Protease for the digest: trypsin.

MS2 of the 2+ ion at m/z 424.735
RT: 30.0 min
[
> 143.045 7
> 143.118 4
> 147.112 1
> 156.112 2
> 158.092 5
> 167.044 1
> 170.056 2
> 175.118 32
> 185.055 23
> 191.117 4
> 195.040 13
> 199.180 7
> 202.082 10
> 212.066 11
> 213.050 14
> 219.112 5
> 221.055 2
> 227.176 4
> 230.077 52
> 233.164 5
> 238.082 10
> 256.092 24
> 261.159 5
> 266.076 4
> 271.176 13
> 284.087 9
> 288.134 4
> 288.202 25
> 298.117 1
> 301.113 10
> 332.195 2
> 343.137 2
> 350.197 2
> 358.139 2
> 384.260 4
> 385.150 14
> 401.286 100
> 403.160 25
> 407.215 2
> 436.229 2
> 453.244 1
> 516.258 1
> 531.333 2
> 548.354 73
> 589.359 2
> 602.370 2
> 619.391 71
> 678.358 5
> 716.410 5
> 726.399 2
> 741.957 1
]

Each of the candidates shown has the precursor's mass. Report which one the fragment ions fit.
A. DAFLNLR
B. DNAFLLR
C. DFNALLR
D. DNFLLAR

Answer B: DNAFLLR.

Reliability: almost certain
Assigned peaks: y1 (175.118) | y2 (288.202) | y3 (401.286) | y4 (548.354) | y5 (619.391) | b2 (230.077) | b3 (301.113) | y1-NH3 (158.092) | y2-NH3 (271.176) | y3-NH3 (384.260) | y4-NH3 (531.333) | y5-NH3 (602.370) | y6-NH3 (716.410) | b2-H2O (212.066) | b2-NH3 (213.050) | b3-NH3 (284.087) | a2 (202.082) | int. AF-CO (191.117) | int. LL-CO (199.180) | int. AF (219.112) | int. LL (227.176) | int. FL-CO (233.164) | int. FL (261.159) | int. AFL (332.195)